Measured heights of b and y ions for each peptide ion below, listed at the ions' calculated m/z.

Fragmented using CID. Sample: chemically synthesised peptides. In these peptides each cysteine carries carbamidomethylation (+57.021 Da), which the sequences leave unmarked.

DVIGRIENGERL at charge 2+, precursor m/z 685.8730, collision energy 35
215.103 2 "b2+"
288.203 8 "y2+"
328.187 2 "b3+"
359.180 1 "y6++"
385.208 1 "b4+"
392.222 1 "b7++"
417.246 4 "y3+"
449.243 3 "b8++"
474.267 4 "y4+"
493.773 2 "y8++"
522.283 4 "y9++"
541.309 10 "b5+"
542.275 2 "b10++"
578.825 6 "y10++"
588.310 23 "y5+"
620.326 58 "b11++"
628.359 100 "y11++"
654.393 4 "b6+"
717.353 10 "y6+"
783.436 23 "b7+"
830.437 13 "y7+"
897.479 8 "b8+"
954.500 3 "b9+"
986.538 1 "y8+"
1043.559 1 "y9+"
1083.543 14 "b10+"
1156.643 1 "y10+"
1239.644 1 "b11+"
1255.712 1 "y11+"

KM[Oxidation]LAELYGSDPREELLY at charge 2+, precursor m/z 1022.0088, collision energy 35
295.165 1 "y2+"
389.222 1 "b3+"
408.249 1 "y3+"
460.259 1 "b4+"
505.255 1 "b9++"
537.292 1 "y4+"
561.277 1 "y9++"
589.301 1 "b5+"
611.295 1 "b11++"
666.334 1 "y5+"
671.320 1 "y11++"
689.345 1 "b12++"
702.385 3 "b6+"
753.867 12 "b13++"
792.383 1 "y13++"
818.388 12 "b14++"
822.436 3 "y6+"
827.902 1 "y14++"
865.449 17 "b7+"
874.930 79 "b15++"
884.444 1 "y15++"
919.488 100 "y7+"
922.470 27 "b8+"
931.472 88 "b16++"
957.961 11 "y16++"
1009.502 1 "b9+"
1034.515 1 "y8+"
1121.547 1 "y9+"
1124.529 49 "b10+"
1178.569 8 "y10+"
1221.582 1 "b11+"
1341.632 7 "y11+"
1377.683 1 "b12+"
1454.716 4 "y12+"
1506.726 2 "b13+"
1583.759 2 "y13+"
1635.768 1 "b14+"
1654.796 1 "y14+"
1748.852 1 "b15+"
1767.880 1 "y15+"
1914.915 1 "y16+"

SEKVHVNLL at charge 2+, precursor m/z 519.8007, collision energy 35
217.082 10 "b2+"
222.626 1 "b4++"
245.186 10 "y2+"
291.156 1 "b5++"
298.182 1 "y5++"
345.177 3 "b3+"
347.716 1 "y6++"
359.229 5 "y3+"
397.711 27 "b7++"
411.763 14 "y7++"
444.245 10 "b4+"
454.253 100 "b8++"
458.297 7 "y4+"
476.285 2 "y8++"
581.304 21 "b5+"
595.356 14 "y5+"
680.373 27 "b6+"
694.425 9 "y6+"
794.416 15 "b7+"
822.520 13 "y7+"
907.500 3 "b8+"
951.562 1 "y8+"

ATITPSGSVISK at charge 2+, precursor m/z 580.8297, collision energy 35
173.092 1 "b2+"
234.145 2 "y2+"
286.176 2 "b3+"
339.195 1 "y7++"
347.229 1 "y3+"
387.224 47 "b4+"
438.245 8 "y9++"
446.297 1 "y4+"
484.277 3 "b5+"
494.787 14 "y10++"
533.329 1 "y5+"
545.311 3 "y11++"
590.351 2 "y6+"
628.330 1 "b7+"
677.383 2 "y7+"
715.362 1 "b8+"
774.436 100 "y8+"
814.430 1 "b9+"
875.483 32 "y9+"
927.515 3 "b10+"
988.567 8 "y10+"
1014.547 2 "b11+"

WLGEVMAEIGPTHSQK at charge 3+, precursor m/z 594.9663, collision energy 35
250.135 1 "y4++"
275.171 2 "y2+"
300.171 100 "b2+"
300.659 100 "y5++"
349.185 15 "y6++"
357.192 7 "b3+"
362.203 7 "y3+"
377.696 23 "y7++"
434.238 32 "y8++"
486.235 13 "b4+"
499.262 17 "y4+"
585.303 6 "b5+"
599.798 63 "y11++"
600.310 63 "y5+"
649.332 99 "y12++"
697.363 37 "y6+"
711.348 4 "b13++"
713.853 43 "y13++"
716.344 11 "b6+"
754.384 65 "y7+"
787.381 9 "b7+"
818.893 12 "b15++"
867.468 20 "y8+"
916.423 14 "b8+"
996.511 7 "y9+"
1029.507 2 "b9+"
1067.548 5 "y10+"
1086.529 2 "b10+"
1183.582 1 "b11+"
1198.589 1 "y11+"
1284.629 1 "b12+"
1297.657 1 "y12+"

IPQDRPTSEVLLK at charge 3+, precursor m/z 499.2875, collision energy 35
147.113 1 "y1+"
187.144 1 "y3++"
211.144 4 "b2+"
236.678 1 "y4++"
260.197 1 "y2+"
301.200 1 "y5++"
305.669 1 "b5++"
339.203 1 "b3+"
354.195 1 "b6++"
373.281 1 "y3+"
404.719 1 "b7++"
443.766 2 "y8++"
448.235 1 "b8++"
454.230 1 "b4+"
472.349 2 "y4+"
512.757 1 "b9++"
521.816 2 "y9++"
562.291 8 "b10++"
579.330 9 "y10++"
601.392 1 "y5+"
610.331 1 "b5+"
618.833 6 "b11++"
643.359 71 "y11++"
675.375 1 "b12++"
688.424 1 "y6+"
691.886 100 "y12++"
707.383 1 "b6+"
789.472 1 "y7+"
808.431 1 "b7+"
886.524 1 "y8+"
1024.506 1 "b9+"
1042.625 1 "y9+"
1123.574 1 "b10+"
1157.652 1 "y10+"
1236.658 1 "b11+"

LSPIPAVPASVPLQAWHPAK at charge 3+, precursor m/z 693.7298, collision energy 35
201.123 1 "b2+"
218.150 1 "y2+"
298.176 1 "b3+"
315.203 1 "y3+"
355.193 1 "y6++"
411.260 5 "b4+"
419.222 1 "y7++"
452.262 1 "y4+"
508.313 1 "b5+"
524.290 1 "y9++"
573.825 1 "y10++"
579.350 1 "b6+"
617.341 1 "y11++"
652.859 1 "y12++"
678.419 1 "b7+"
701.385 2 "y13++"
709.378 1 "y6+"
750.920 1 "y14++"
786.438 2 "y15++"
834.965 100 "y16++"
837.437 2 "y7+"
846.508 1 "b9+"
882.993 1 "b17++"
891.507 2 "y17++"
931.520 1 "b18++"
933.540 1 "b10+"
940.033 16 "y18++"
950.521 1 "y8+"
967.038 1 "b19++"
983.549 1 "y19++"
1032.609 1 "b11+"
1047.573 2 "y9+"
1129.662 1 "b12+"
1146.642 1 "y10+"
1233.674 1 "y11+"
1242.746 1 "b13+"
1401.764 1 "y13+"

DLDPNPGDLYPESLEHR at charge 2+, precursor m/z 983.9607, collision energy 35
312.178 2 "y2+"
344.145 1 "b3+"
441.198 2 "b4+"
441.220 2 "y3+"
554.305 1 "y4+"
555.241 2 "b5+"
572.293 1 "y9++"
641.337 4 "y5+"
652.294 1 "b6+"
706.844 24 "y12++"
709.315 2 "b7+"
763.865 1 "y13++"
770.379 1 "y6+"
812.392 100 "y14++"
824.342 3 "b8+"
867.432 34 "y7+"
869.905 6 "y15++"
926.447 10 "y16++"
937.426 4 "b9+"
1030.495 10 "y8+"
1100.490 10 "b10+"
1143.579 11 "y9+"
1197.542 1 "b11+"
1258.606 1 "y10+"
1315.628 1 "y11+"
1326.585 1 "b12+"
1412.680 12 "y12+"
1413.617 12 "b13+"
1526.701 1 "b14+"
1526.723 1 "y13+"
1623.776 1 "y14+"
1655.744 1 "b15+"
1738.803 1 "y15+"
1792.802 1 "b16+"
1851.887 1 "y16+"

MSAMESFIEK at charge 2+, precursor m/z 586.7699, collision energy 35
219.080 20 "b2+"
276.155 7 "y2+"
290.117 26 "b3+"
312.174 1 "y5++"
389.239 8 "y3+"
421.157 11 "b4+"
442.215 3 "y7++"
477.734 12 "y8++"
521.250 5 "y9++"
536.308 14 "y4+"
550.200 15 "b5+"
623.340 51 "y5+"
637.232 4 "b6+"
752.383 89 "y6+"
784.300 3 "b7+"
883.423 61 "y7+"
897.384 6 "b8+"
954.460 100 "y8+"
1026.427 7 "b9+"
1041.492 55 "y9+"

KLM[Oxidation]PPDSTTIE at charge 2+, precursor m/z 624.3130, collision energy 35
242.186 1 "b2+"
261.145 9 "y2+"
292.167 1 "b5++"
349.681 1 "b6++"
362.192 2 "y3+"
389.222 48 "b3+"
443.721 1 "b8++"
463.240 2 "y4+"
486.274 4 "b4+"
494.244 8 "b9++"
550.272 8 "y5+"
550.786 100 "b10++"
583.327 2 "b5+"
665.299 1 "y6+"
698.354 3 "b6+"
762.352 1 "y7+"
785.386 2 "b7+"
859.404 46 "y8+"
886.434 6 "b8+"
987.482 23 "b9+"
1006.440 2 "y9+"
1100.566 15 "b10+"
1119.524 1 "y10+"